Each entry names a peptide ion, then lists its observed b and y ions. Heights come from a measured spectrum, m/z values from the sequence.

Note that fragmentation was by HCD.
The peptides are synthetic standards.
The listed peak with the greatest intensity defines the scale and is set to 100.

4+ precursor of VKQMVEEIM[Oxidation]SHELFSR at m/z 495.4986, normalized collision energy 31
(175.119,25.8%) = y1 / (228.171,20.9%) = b2 /
(244.138,5.1%) = b4^2 / (262.151,29.0%) = y2 /
(326.177,4.2%) = y5^2 / (356.229,18.3%) = b3 /
(379.190,7.3%) = y9^3 / (394.706,72.5%) = y6^2 /
(409.219,56.4%) = y3 / (438.222,74.5%) = y7^2 /
(487.270,58.3%) = b4 / (498.242,5.4%) = y12^3 /
(511.740,68.5%) = y8^2 / (522.303,66.5%) = y4 /
(568.282,73.3%) = y9^2 / (586.338,5.9%) = b5 /
(627.306,100.0%) = y15^3 / (632.803,61.8%) = y10^2 /
(651.346,93.8%) = y5 / (697.324,74.3%) = y11^2 /
(715.381,14.9%) = b6 / (746.859,14.3%) = y12^2 /
(788.405,45.5%) = y6 / (812.379,12.8%) = y13^2 /
(844.423,6.4%) = b7 / (875.437,88.7%) = y7 /
(1022.472,7.6%) = y8

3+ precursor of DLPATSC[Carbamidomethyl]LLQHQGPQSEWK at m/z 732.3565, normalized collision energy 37
(147.113,59.0%) = y1 / (229.118,12.1%) = b2 /
(326.171,6.4%) = b3 / (333.192,100.0%) = y2 /
(462.235,6.0%) = y3 / (548.762,9.4%) = y9^2 /
(549.267,42.9%) = y4 / (725.875,8.3%) = y12^2 /
(774.378,40.7%) = y6 / (805.891,11.4%) = y13^2 /
(831.400,97.4%) = y7 / (849.407,26.3%) = y14^2 /
(899.931,31.5%) = y15^2 / (935.449,36.9%) = y16^2 /
(959.458,24.3%) = y8 / (983.976,8.4%) = y17^2 /
(1096.517,82.0%) = y9 / (1224.576,11.9%) = y10 /
(1337.660,21.7%) = y11

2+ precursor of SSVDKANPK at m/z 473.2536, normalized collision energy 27
(147.113,7.2%) = y1 / (175.071,39.9%) = b2 /
(244.166,42.0%) = y2 / (274.140,4.0%) = b3 /
(279.174,3.8%) = y5^2 / (336.687,9.4%) = y6^2 /
(351.674,1.1%) = b7^2 / (358.208,11.8%) = y3 /
(386.222,85.1%) = y7^2 / (389.167,14.8%) = b4 /
(400.201,1.3%) = b8^2 / (429.246,25.9%) = y4 /
(429.738,68.1%) = y8^2 / (517.262,4.0%) = b5 /
(557.341,35.5%) = y5 / (588.299,9.1%) = b6 /
(672.367,100.0%) = y6 / (702.342,35.8%) = b7 /
(771.436,49.5%) = y7 / (799.394,4.0%) = b8 /
(858.468,4.6%) = y8

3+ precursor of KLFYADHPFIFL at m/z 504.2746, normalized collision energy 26
(132.102,55.9%) = y1 / (242.186,3.9%) = b2 /
(279.170,20.1%) = y2 / (389.255,4.1%) = b3 /
(438.224,6.5%) = b7^2 / (486.751,8.5%) = b8^2 /
(560.285,81.8%) = b9^2 / (561.785,2.9%) = y9^2 /
(616.827,100.0%) = b10^2 / (690.361,26.6%) = b11^2 /
(875.441,27.5%) = b7 / (1119.562,4.3%) = b9 /
(1232.646,3.0%) = b10

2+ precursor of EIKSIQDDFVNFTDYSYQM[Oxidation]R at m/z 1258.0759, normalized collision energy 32
(322.154,20.1%) = y2 / (371.229,24.8%) = b3 /
(458.261,95.9%) = b4 / (571.345,24.8%) = b5 /
(613.276,19.5%) = y4 / (699.404,18.5%) = b6 /
(700.308,41.6%) = y5 / (814.430,28.9%) = b7 /
(863.372,64.9%) = y6 / (929.457,46.5%) = b8 /
(978.399,39.6%) = y7 / (1079.446,71.8%) = y8 /
(1137.013,24.6%) = y18^2 / (1175.594,26.2%) = b10 /
(1289.637,19.5%) = b11 / (1340.558,100.0%) = y10 /
(1439.626,44.8%) = y11 / (1586.694,38.9%) = y12 /
(1701.721,24.1%) = y13 / (1816.748,24.2%) = y14

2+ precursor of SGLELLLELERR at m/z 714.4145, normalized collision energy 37
(145.061,6.4%) = b2 / (175.119,100.0%) = y1 /
(258.145,73.0%) = b3 / (331.220,53.1%) = y2 /
(387.187,80.8%) = b4 / (408.240,10.5%) = y6^2 /
(460.263,5.0%) = y3 / (464.782,14.7%) = y7^2 /
(500.271,49.4%) = b5 / (521.324,43.5%) = y8^2 /
(573.347,21.7%) = y4 / (585.846,16.9%) = y9^2 /
(613.356,23.4%) = b6 / (627.359,0.7%) = b11^2 /
(642.388,21.7%) = y10^2 / (670.898,8.8%) = y11^2 /
(702.389,17.2%) = y5 / (726.440,8.4%) = b7 /
(815.473,26.0%) = y6 / (855.482,6.9%) = b8 /
(928.557,19.6%) = y7 / (968.566,2.1%) = b9 /
(1041.641,10.3%) = y8 / (1097.609,1.8%) = b10 /
(1170.684,5.0%) = y9 / (1253.710,8.9%) = b11

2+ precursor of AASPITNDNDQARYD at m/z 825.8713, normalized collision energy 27
(143.081,4.8%) = b2 / (230.114,6.2%) = b3 /
(297.108,2.8%) = y2 / (327.166,3.1%) = b4 /
(440.250,6.0%) = b5 / (453.209,7.9%) = y3 /
(524.246,6.2%) = y4 / (555.726,0.3%) = y9^2 /
(606.250,2.3%) = y10^2 / (652.305,6.7%) = y5 /
(655.341,1.4%) = b7 / (662.792,1.1%) = y11^2 /
(677.821,2.4%) = b13^2 / (711.318,100.0%) = y12^2 /
(754.834,35.4%) = y13^2 / (759.353,2.0%) = b14^2 /
(767.332,4.2%) = y6 / (790.353,0.6%) = y14^2 /
(881.375,7.9%) = y7 / (884.411,0.3%) = b9 /
(996.402,8.9%) = y8 / (999.438,0.5%) = b10 /
(1110.445,16.8%) = y9 / (1127.496,0.6%) = b11 /
(1198.533,0.7%) = b12 / (1211.492,33.4%) = y10 /
(1324.576,4.5%) = y11 / (1354.635,0.4%) = b13 /
(1421.629,7.1%) = y12 / (1508.661,1.1%) = y13

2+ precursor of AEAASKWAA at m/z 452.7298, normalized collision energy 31
(161.092,7.1%) = y2 / (201.087,100.0%) = b2 /
(272.124,22.4%) = b3 / (317.171,1.6%) = y6^2 /
(343.161,2.6%) = b4 / (347.171,9.8%) = y3 /
(430.193,0.9%) = b5 / (475.266,11.6%) = y4 /
(558.288,2.0%) = b6 / (562.298,26.2%) = y5 /
(633.336,21.3%) = y6 / (704.373,36.8%) = y7 /
(744.367,5.9%) = b7 / (815.405,5.0%) = b8 /
(833.415,1.6%) = y8

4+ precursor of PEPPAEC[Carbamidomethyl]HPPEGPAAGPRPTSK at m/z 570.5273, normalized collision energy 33
(147.113,5.3%) = y1 / (227.103,43.3%) = b2 /
(234.145,1.9%) = y2 / (324.155,3.0%) = b3 /
(343.203,1.3%) = y6^2 / (371.714,1.5%) = y7^2 /
(407.233,1.4%) = y8^2 / (422.226,5.8%) = y13^3 /
(432.245,2.6%) = y4 / (454.577,43.0%) = y14^3 /
(459.692,3.1%) = b8^2 / (491.277,5.0%) = y10^2 /
(500.264,1.6%) = y15^3 / (508.219,5.3%) = b9^2 /
(519.788,9.3%) = y11^2 / (553.607,2.1%) = y16^3 /
(584.309,2.2%) = y12^2 / (620.300,9.0%) = y18^3 /
(621.288,4.0%) = b6 / (632.836,18.6%) = y13^2 /
(649.777,1.6%) = b12^2 / (652.651,52.8%) = y19^3 /
(681.362,67.6%) = y14^2 / (685.002,100.0%) = y20^3 /
(742.421,8.7%) = y7 / (749.892,3.0%) = y15^2 /
(813.458,4.5%) = y8 / (829.907,2.6%) = y16^2 /
(894.428,1.7%) = y17^2 / (918.377,3.8%) = b8 /
(929.947,5.5%) = y18^2 / (978.473,11.9%) = y19^2 /
(981.548,3.4%) = y10 / (1038.569,6.3%) = y11 /
(1167.612,2.3%) = y12 / (1264.664,3.6%) = y13 /
(1361.717,3.0%) = y14

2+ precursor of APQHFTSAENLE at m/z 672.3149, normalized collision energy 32
(148.060,34.9%) = y1 / (169.097,3.6%) = b2 /
(261.145,51.1%) = y2 / (297.156,2.5%) = b3 /
(341.669,1.2%) = b6^2 / (375.187,5.0%) = y3 /
(385.185,9.1%) = b7^2 / (420.704,9.6%) = b8^2 /
(434.215,23.6%) = b4 / (485.225,33.4%) = b9^2 /
(504.230,1.3%) = y4 / (524.241,3.0%) = y9^2 /
(542.246,45.3%) = b10^2 / (581.283,35.2%) = b5 /
(598.788,16.4%) = b11^2 / (662.299,1.7%) = y6 /
(682.331,26.9%) = b6 / (763.347,2.2%) = y7 /
(769.363,27.7%) = b7 / (840.400,41.3%) = b8 /
(969.442,68.6%) = b9 / (1047.474,1.5%) = y9 /
(1083.485,100.0%) = b10 / (1196.569,5.4%) = b11

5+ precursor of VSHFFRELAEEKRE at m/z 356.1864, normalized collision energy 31
(148.060,14.9%) = y1 / (216.632,16.6%) = y3^2 /
(281.153,36.8%) = y4^2 / (304.162,52.0%) = y2 /
(324.167,3.6%) = b3 / (345.674,3.5%) = y5^2 /
(381.193,11.3%) = y6^2 / (387.207,2.7%) = y9^3 /
(432.257,100.0%) = y3 / (436.230,30.9%) = y10^3 /
(437.735,9.8%) = y7^2 / (452.227,5.5%) = b7^2 /
(485.253,73.8%) = y11^3 / (502.256,7.5%) = y8^2 /
(530.939,24.6%) = y12^3 / (544.288,10.7%) = b9^2 /
(561.299,63.0%) = y4 / (653.841,44.8%) = y10^2 /
(673.330,10.9%) = b11^2 / (690.342,41.3%) = y5 /
(727.375,8.9%) = y11^2 / (761.379,20.8%) = y6 /
(874.463,3.4%) = y7

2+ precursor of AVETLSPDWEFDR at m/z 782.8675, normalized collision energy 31
(171.113,41.5%) = b2 / (175.119,20.3%) = y1 /
(290.146,2.9%) = y2 / (300.155,14.9%) = b3 /
(401.203,23.4%) = b4 / (437.214,8.1%) = y3 /
(482.712,13.5%) = y7^2 / (514.287,6.5%) = b5 /
(526.228,7.3%) = y8^2 / (566.257,8.8%) = y4 /
(601.319,3.6%) = b6 / (752.336,35.6%) = y5 /
(867.363,7.4%) = y6 / (964.416,99.1%) = y7 /
(1051.448,100.0%) = y8 / (1164.532,31.5%) = y9 /
(1265.580,22.5%) = y10 / (1394.622,13.5%) = y11

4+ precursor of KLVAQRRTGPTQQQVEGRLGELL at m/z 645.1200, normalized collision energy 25
(132.102,29.3%) = y1 / (242.186,1.6%) = b2 /
(245.186,15.2%) = y2 / (446.265,4.9%) = b12^3 /
(488.951,25.2%) = b13^3 / (493.287,4.4%) = y9^2 /
(531.638,79.8%) = b14^3 / (564.660,24.1%) = b15^3 /
(604.865,3.7%) = b11^2 / (607.674,10.5%) = b16^3 /
(621.346,2.4%) = y11^2 / (668.894,26.1%) = b12^2 /
(678.715,4.6%) = b18^3 / (716.410,3.1%) = b19^3 /
(732.923,41.0%) = b13^2 / (735.417,4.7%) = b20^3 /
(757.457,20.3%) = y7 / (778.431,100.0%) = b21^3 /
(779.431,34.8%) = y21^3 / (796.953,46.4%) = b14^2 /
(816.126,94.7%) = b22^3 / (817.126,38.7%) = y22^3 /
(846.487,10.7%) = b15^2 / (886.499,51.7%) = y8 /
(985.568,28.5%) = y9 / (1113.626,7.0%) = y10

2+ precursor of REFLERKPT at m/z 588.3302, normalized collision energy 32
(120.066,20.8%) = y1 / (217.118,90.2%) = y2 /
(345.213,17.9%) = y3 / (416.227,25.3%) = b6^2 /
(480.275,100.0%) = b7^2 / (546.303,16.0%) = b4 /
(675.346,35.3%) = b5 / (831.447,19.9%) = b6 /
(890.509,24.1%) = y7 / (1019.552,25.9%) = y8